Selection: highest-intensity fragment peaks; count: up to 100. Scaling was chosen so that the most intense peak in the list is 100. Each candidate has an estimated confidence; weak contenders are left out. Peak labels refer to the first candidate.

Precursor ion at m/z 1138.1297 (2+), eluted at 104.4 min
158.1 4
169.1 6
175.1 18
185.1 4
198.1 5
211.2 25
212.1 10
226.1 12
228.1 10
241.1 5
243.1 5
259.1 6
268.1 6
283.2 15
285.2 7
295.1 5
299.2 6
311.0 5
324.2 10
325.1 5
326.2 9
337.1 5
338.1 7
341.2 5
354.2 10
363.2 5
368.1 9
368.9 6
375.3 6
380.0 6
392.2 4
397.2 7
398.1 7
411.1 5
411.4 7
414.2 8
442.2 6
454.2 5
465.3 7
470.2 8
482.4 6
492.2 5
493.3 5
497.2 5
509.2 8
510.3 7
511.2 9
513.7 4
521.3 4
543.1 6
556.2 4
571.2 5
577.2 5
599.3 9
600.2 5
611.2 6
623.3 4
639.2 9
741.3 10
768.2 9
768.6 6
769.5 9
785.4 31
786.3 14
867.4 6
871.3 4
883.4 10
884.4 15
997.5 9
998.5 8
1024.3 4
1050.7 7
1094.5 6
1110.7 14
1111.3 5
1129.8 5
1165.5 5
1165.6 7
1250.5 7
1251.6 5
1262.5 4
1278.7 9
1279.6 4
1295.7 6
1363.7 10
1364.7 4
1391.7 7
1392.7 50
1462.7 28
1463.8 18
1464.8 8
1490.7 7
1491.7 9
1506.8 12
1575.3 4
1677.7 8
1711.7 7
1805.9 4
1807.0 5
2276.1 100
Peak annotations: 158.1 is y1-NH3; 175.1 is y1; 211.2 is b2-NH3; 228.1 is b2; 259.1 is y2-NH3; 324.2 is b3-NH3; 341.2 is b3; 375.3 is y3; 414.2 is y4-H2O; 442.2 is a4; 470.2 is b4; 571.2 is a5; 599.3 is b5; 600.2 is b5 isotope; 741.3 is a7; 769.5 is b7; 785.4 is y7; 786.3 is y7 isotope; 867.4 is y8-NH3; 883.4 is b8; 884.4 is y8; 997.5 is y9; 1094.5 is b10; 1110.7 is y10; 1165.6 is b11; 1278.7 is b12 or y12-NH3; 1295.7 is y12; 1363.7 is a13; 1391.7 is b13; 1392.7 is y13; 1462.7 is a14; 1490.7 is b14; 1506.8 is y14; 1805.9 is y17; 1807.0 is y17 isotope
What it could be:
1. ARLEEGLNPNAILVPQQGVTR 0.99
Elemental formula: C98H167N31O31; Calculated mass: 2274.2444 Da; Matched intensity: 43%; Bonds covered: 14 of 20; From protein: Multidrug efflux pump subunit AcrA (acrA, P0AE07); Position in protein: 295-315; Protein's organism: Escherichia coli; Observed mass: 2274.245 Da

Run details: Species: Escherichia coli. The sample was digested using trypsin. What were the spectra measured on? Orbitrap Fusion Lumos. Expect fragment mass errors of up to 0.5 m/z.